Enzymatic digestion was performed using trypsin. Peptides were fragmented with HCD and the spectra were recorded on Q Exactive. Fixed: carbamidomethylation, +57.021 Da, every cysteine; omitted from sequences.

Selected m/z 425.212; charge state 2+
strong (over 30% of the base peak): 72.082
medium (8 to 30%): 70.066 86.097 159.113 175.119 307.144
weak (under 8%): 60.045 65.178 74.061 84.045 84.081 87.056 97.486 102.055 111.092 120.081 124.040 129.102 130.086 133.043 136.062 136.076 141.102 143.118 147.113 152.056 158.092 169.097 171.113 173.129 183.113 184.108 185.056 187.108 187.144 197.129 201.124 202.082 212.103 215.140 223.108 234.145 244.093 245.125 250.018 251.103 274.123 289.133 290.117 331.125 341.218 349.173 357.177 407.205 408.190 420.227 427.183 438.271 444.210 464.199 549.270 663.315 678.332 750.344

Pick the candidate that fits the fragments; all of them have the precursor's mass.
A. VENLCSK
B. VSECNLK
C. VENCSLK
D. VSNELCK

It's D: VSNELCK. Counting the matched b and y ions gives 3 for A, 4 for B, 2 for C and 7 for D.

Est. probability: 99%
Annotated peaks:
60.045	imm. S
72.082	imm. V
84.045	imm. E-H2O
84.081	imm. K-NH3
86.097	imm. L/I
87.056	imm. N
102.055	imm. E
129.102	y1-H2O
130.086	y1-NH3
133.043	imm. C(cam)
147.113	y1
159.113	a2
169.097	b2-H2O
187.108	b2
202.082	int. SN
244.093	int. NE
274.123	int. LC
289.133	y2-H2O
290.117	y2-NH3
307.144	y2
331.125	int. SNE
357.177	int. NEL
420.227	y3
444.210	int. SNEL
549.270	y4
663.315	y5
750.344	y6